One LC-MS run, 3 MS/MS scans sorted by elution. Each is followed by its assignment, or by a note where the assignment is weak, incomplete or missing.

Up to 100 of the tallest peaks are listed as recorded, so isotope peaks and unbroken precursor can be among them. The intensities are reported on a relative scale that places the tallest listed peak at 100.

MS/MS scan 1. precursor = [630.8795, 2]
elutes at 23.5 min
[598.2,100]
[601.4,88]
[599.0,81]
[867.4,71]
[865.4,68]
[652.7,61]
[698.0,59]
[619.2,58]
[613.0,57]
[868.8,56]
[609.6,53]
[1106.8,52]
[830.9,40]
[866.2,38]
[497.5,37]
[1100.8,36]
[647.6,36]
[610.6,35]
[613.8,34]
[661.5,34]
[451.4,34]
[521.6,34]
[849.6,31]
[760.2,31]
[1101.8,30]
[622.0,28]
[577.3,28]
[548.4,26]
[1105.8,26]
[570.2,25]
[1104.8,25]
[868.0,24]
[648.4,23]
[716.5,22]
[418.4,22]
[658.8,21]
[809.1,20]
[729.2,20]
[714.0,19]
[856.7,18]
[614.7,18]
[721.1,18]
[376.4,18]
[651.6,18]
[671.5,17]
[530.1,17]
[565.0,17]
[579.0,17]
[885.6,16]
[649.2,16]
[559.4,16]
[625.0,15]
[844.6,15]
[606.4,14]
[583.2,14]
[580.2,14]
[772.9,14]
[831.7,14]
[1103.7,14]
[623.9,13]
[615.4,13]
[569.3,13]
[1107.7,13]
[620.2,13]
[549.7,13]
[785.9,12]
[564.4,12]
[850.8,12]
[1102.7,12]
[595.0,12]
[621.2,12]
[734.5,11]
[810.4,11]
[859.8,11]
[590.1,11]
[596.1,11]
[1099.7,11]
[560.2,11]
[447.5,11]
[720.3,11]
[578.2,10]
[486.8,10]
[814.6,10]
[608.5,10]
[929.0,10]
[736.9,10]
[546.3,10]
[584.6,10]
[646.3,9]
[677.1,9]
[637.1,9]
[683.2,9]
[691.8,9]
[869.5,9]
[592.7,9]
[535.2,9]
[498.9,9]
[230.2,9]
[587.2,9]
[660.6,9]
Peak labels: none
Putative peptide: unassigned

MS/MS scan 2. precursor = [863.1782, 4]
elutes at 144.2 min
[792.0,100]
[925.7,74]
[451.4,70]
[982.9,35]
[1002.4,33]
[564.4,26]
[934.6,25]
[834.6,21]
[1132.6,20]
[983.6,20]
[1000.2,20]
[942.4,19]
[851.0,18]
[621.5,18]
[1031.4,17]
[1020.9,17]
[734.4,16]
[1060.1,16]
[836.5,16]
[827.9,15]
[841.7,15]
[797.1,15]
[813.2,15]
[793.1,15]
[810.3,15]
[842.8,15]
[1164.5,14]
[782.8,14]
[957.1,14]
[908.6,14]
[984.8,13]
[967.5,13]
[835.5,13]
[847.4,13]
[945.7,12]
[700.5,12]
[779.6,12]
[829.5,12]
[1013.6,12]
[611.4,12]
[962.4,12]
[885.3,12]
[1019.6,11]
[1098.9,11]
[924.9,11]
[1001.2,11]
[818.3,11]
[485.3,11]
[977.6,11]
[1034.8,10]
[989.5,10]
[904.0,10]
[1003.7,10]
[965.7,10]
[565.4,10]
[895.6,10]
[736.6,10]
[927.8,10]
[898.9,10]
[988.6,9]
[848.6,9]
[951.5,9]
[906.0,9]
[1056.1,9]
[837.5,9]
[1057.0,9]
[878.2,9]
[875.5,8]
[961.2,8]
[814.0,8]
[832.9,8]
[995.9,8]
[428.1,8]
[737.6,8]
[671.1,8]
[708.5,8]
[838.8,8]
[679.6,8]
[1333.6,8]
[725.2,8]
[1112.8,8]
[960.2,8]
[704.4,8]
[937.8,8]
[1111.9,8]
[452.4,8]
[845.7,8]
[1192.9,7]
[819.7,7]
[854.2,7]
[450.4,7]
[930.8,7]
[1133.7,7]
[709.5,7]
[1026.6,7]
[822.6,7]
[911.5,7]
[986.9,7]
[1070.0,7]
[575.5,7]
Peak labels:
y1+	451.4
y2+	564.4
y3+	621.5
y4+	708.5
y5+	779.6
y7+	937.8
y16++	925.7
b13+	1164.5
b19++	885.3
b20++	934.6
b22++	1026.6
b6-H2O+	485.3
b11-H2O+	942.4
b17-H2O++ or y13++	792.0
b21++ or y17++	982.9
y1+ isotope	452.4
y2+ isotope	565.4
Putative peptide: [+42.0106]-ASASSGPSSSVGFSSFDPAVPSC[+57.0215]TLSSAASGIK[+304.2071] (90%)

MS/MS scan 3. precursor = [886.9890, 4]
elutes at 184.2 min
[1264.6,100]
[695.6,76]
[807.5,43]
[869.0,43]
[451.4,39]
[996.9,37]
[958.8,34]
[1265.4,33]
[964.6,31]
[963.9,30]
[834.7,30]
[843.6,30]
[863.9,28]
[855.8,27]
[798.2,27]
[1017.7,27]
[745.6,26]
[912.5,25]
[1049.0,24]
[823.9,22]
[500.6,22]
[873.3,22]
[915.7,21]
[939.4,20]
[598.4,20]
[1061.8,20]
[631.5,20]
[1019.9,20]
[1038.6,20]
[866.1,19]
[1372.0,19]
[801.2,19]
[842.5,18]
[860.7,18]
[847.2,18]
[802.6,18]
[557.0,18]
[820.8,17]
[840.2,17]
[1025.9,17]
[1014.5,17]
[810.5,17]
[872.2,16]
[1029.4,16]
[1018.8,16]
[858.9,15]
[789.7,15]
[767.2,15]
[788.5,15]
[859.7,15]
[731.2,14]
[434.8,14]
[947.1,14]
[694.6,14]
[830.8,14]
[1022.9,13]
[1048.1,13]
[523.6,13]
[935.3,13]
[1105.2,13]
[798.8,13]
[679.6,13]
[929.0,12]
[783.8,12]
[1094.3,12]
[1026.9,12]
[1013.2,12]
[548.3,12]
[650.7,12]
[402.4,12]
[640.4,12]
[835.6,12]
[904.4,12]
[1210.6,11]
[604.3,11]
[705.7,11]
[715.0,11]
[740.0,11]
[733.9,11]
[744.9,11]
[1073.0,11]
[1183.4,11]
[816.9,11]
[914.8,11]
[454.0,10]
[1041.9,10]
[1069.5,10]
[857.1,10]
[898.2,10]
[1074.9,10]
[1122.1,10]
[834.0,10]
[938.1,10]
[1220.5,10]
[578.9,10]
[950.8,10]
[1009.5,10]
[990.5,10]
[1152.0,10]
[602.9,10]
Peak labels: none
Putative peptide: none found

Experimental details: Taxonomy: Homo sapiens. The study maps protein targets of stereochemically defined, alkyne-tagged tryptoline acrylamide electrophiles (stereoprobes) in human cancer cells. It combines protein-directed and cysteine-directed activity-based protein profiling of compound-treated cells. Each run appears to combine several compound treatments in one multiplexed sample. Conditions of this sample: strain: Ramos; material: cells. Proteolysis: trypsin. The fragments were produced by CID. MS2 resolution: low (0.5 m/z tolerance).